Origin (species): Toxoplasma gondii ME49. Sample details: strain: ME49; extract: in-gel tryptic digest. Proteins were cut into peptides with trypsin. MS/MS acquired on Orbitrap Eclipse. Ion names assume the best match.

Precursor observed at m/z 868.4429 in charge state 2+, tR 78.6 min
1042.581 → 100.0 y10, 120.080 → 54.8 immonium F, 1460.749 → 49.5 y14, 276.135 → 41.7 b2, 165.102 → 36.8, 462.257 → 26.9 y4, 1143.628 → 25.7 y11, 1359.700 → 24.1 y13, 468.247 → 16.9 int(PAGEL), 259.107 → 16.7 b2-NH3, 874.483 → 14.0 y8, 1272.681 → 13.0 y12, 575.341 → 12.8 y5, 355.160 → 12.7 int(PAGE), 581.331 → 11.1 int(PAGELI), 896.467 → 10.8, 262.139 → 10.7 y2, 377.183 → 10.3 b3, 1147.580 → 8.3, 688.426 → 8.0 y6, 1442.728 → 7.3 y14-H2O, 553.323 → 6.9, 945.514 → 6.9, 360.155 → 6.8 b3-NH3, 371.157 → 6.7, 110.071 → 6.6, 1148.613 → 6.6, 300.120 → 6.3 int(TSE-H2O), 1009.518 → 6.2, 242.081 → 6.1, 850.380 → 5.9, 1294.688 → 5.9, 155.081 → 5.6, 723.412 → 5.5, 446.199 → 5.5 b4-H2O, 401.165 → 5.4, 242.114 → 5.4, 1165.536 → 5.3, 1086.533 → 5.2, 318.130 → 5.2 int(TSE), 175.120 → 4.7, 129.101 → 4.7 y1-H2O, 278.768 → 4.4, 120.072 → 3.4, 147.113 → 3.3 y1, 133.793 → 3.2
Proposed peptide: FQTSETPAGELISLDK
Probability correct: 0.99
Other contenders: nothing close
Modified residues: none | Precursor mass error: +2.1 ppm | Intensity explained: 75% | Bonds covered: 11 of 15 | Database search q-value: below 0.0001 | Organism: Toxoplasma gondii | Neutral mass: 1734.871 Da | Residues whose order the peaks leave open: F1-Q2, P7-A8, G9-E10, S13-L14